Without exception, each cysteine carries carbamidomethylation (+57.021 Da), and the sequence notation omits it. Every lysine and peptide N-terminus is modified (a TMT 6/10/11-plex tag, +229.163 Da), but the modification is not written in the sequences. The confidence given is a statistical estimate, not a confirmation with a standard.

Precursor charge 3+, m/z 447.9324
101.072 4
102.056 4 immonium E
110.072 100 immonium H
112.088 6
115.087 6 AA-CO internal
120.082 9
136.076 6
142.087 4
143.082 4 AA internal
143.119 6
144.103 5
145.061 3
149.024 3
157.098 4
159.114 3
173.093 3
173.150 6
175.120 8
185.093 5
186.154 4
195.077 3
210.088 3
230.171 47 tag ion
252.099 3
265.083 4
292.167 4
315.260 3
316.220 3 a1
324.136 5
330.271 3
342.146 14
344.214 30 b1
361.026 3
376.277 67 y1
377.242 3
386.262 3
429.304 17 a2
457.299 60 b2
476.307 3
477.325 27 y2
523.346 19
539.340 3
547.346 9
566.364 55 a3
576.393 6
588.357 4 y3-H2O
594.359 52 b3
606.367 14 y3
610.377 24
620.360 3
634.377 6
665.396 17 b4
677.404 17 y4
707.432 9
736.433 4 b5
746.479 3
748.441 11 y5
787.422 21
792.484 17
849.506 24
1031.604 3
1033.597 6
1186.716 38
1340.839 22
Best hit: NLHAAETK
Probability: 99%
Modified residues: only the fixed ones
Molecular formula: C53[13C]8H102N14[15N]2O17
Theoretical neutral mass: 1340.7818 Da
Explained intensity: 61%
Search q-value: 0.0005
Protein: Predicted nucleoside-diphosphate-sugar epimerase (H16_B1406, Q0K1C9)
Taxon: Cupriavidus necator

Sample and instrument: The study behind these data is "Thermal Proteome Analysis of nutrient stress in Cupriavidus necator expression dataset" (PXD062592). Taxonomy: Cupriavidus necator H16. Recorded for this sample: strain: H16; material: cells. Digestion of the proteins employed trypsin. The instrument was Q Exactive. Note that fragments of known charge are reported as if singly charged.